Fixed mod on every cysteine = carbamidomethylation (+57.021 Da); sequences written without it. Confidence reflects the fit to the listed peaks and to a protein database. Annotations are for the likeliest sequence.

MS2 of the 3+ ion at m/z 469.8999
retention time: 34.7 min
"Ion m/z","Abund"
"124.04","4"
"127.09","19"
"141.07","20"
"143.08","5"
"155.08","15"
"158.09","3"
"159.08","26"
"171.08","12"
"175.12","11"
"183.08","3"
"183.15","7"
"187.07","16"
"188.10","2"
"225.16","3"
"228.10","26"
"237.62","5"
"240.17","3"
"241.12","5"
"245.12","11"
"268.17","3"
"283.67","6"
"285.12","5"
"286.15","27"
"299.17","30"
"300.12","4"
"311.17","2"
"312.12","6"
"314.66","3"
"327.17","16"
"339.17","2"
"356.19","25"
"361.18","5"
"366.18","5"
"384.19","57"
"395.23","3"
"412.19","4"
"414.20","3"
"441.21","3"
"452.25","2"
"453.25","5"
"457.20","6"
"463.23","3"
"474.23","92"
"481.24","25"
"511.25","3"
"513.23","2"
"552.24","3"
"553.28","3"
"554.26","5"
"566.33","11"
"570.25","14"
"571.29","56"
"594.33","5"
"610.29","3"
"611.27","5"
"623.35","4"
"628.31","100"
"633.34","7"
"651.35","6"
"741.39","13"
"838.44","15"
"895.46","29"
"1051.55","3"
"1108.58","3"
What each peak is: 127.09 [GP-CO internal]; 143.08 [P(ox)G-CO internal]; 155.08 [GP internal]; 158.09 [y(1)-NH3]; 159.08 [a(2)]; 171.08 [P(ox)G internal]; 175.12 [y(1)]; 187.07 [b(2)]; 228.10 [P(ox)GG internal]; 237.62 [y(4)(2+)]; 268.17 [GPI internal]; 286.15 [y(5)(2+)]; 300.12 [b(3)]; 311.17 [GVGP internal]; 314.66 [y(6)(2+)]; 327.17 [P(ox)GGV internal]; 361.18 [y(3)]; 384.19 [P(ox)GGVG internal]; 457.20 [y(4)-NH3]; 474.23 [y(4)]; 481.24 [P(ox)GGVGP internal]; 513.23 [b(6)]; 552.24 [b(7)-H2O]; 553.28 [y(5)-H2O]; 554.26 [y(5)-NH3]; 570.25 [b(7)]; 571.29 [y(5)]; 610.29 [y(6)-H2O]; 628.31 [y(6)]; 741.39 [y(7)]; 838.44 [y(8)]; 895.46 [y(9)]; 1051.55 [y(11)]; 1108.58 [y(12)]
Putative peptide: GEP(ox)GGVGPIGPP(ox)GER (0.90)
Elemental formula: C59H94N18O22
Precursor mass error: -0.8 ppm
Explained intensity: 76%
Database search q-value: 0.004
From protein: Collagen alpha-1(II) chain (COL2A1, P02458)

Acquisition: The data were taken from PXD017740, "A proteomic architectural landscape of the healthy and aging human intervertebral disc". Material from Homo sapiens was analysed. Sample conditions: material: intervertebral disc; extract: 4M guanidine hydrochloride extract, tryptic peptides; fraction: high pH reversed-phase fraction 2. Digestion: trypsin. Instrument = Orbitrap Fusion Lumos; fragmentation = HCD.